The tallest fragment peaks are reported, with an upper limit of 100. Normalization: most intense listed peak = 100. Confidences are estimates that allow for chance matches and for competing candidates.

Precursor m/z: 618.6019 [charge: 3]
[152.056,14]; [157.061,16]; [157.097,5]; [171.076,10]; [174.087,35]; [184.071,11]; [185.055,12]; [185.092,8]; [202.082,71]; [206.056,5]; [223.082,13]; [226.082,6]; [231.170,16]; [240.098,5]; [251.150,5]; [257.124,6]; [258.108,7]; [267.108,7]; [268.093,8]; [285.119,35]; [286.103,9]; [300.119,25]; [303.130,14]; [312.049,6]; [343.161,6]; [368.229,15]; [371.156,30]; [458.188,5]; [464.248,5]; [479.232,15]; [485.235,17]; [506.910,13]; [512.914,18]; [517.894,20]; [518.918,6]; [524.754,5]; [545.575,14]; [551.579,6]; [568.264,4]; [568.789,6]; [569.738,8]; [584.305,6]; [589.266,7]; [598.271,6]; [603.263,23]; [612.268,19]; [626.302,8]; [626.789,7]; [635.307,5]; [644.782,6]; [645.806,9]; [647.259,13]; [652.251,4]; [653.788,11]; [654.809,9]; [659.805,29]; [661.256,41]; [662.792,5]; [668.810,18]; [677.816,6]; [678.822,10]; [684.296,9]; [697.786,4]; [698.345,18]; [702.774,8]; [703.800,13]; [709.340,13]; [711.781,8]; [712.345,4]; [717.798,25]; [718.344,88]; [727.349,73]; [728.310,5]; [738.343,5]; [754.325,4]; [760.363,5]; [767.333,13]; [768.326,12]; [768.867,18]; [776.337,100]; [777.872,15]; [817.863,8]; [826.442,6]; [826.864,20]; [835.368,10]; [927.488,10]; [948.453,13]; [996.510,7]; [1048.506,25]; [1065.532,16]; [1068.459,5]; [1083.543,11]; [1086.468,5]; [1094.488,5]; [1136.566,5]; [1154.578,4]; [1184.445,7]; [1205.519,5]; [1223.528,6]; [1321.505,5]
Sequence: NSTPSDASS[+79.9663]TKNTDHIV
Assignment confidence: fair, 80%
Competing matches: NSTPSDAS[+79.9663]STKNTDHIV [speculative, 15%]
Too few site-determining ions to place the modification firmly.
Neutral mass: 1852.784 Da
Marked peaks for the leading candidate: 174.087 (a2); 184.071 (b2-H2O); 185.055 (b2-NH3); 202.082 (b2); 231.170 (y2); 285.119 (b3-H2O); 286.103 (b3-NH3); 300.119 (int(PSD)); 303.130 (b3); 368.229 (y3); 371.156 (int(PSDA)); 458.188 (int(PSDAS)); 464.248 (y8++); 517.894 (y14+++); 551.579 (y15+++); 584.305 (y5); 635.307 (y12-H3PO4++); 678.822 (y13-H3PO4++); 684.296 (y12++); 698.345 (y6); 727.349 (y14-H3PO4++); 767.333 (y14-H2O++); 776.337 (y14++); 777.872 (y15-H3PO4++); 817.863 (y15-H2O++); 826.442 (y7); 826.864 (y15++); 927.488 (y8); 996.510 (y9-H3PO4); 1083.543 (y10-H3PO4); 1094.488 (y9); 1154.578 (y11-H3PO4)

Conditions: The study's record names Saccharomyces cerevisiae and Homo sapiens. Sample conditions: extract: phosphopeptides (Fe(III)-IMAC enrichment). Data acquired on Orbitrap Fusion Lumos.